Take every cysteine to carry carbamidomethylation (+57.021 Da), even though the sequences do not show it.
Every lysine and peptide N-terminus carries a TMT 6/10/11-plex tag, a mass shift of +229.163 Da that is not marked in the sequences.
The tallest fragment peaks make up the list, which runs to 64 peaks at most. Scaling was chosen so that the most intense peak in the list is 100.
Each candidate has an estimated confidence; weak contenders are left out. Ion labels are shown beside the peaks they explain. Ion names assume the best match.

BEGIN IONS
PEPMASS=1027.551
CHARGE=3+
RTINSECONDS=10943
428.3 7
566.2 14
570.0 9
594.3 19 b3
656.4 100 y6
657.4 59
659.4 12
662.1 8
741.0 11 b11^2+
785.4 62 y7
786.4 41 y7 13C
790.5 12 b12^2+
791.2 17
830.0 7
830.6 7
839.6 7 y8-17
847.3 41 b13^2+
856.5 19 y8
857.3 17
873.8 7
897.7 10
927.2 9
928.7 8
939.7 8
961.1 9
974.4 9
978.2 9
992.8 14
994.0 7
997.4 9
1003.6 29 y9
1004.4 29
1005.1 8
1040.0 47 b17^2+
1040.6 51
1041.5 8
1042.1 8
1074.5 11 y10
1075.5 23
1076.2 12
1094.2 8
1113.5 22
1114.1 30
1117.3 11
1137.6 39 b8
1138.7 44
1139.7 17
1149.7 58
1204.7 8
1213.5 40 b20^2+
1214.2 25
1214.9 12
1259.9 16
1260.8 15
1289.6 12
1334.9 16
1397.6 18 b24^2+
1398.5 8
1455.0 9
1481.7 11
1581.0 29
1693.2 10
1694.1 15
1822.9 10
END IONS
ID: SNYPFGELPVFVIEGQAFAEPSAILR
Estimated probability: 90%
Calculated monoisotopic mass: 3079.6222 Da
Explained intensity: 39%
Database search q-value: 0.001
From protein: Adhesive plaque matrix protein (PAPYR_3585, A0ABQ8ULY4)
Organism: Paratrimastix pyriformis

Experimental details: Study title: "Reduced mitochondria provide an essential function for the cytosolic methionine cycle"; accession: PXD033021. The sample comes from Paratrimastix pyriformis. Conditions of this sample: material: cells; tmt channels: differential centrifugation subcellular fractions (LOPIT). Digest: trypsin. MS instrument: Orbitrap Fusion | fragmentation: CID. Fragment m/z values are accurate only to about 0.5.